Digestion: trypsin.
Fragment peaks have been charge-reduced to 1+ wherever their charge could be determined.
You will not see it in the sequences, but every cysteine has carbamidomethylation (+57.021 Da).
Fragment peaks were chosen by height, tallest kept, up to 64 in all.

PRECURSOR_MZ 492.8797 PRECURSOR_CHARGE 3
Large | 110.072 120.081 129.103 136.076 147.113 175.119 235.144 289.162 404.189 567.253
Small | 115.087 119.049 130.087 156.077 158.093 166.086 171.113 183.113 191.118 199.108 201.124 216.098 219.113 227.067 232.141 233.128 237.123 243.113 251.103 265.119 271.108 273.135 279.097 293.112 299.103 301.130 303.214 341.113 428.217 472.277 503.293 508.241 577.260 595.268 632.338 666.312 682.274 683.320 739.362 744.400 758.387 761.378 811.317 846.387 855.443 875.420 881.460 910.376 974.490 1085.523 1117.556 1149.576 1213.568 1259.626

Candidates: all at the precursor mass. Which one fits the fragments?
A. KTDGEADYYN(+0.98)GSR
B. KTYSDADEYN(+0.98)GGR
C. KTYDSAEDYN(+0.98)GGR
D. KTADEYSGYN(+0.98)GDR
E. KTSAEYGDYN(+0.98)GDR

Answer: C
Count of matched b and y ions: 1 for A, 9 for B, 11 for C, 3 for D and 1 for E.

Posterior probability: 0.99
Peaks accounted for: immonium Y = 136.076; y1-NH3 = 158.093; y1 = 175.119; y2 = 232.141; y3 = 289.162; y4 = 404.189; b4 = 508.241; y5 = 567.253; b5-H2O = 577.260; b5 = 595.268; b6 = 666.312; y6 = 682.274; y7 = 811.317; b8 = 910.376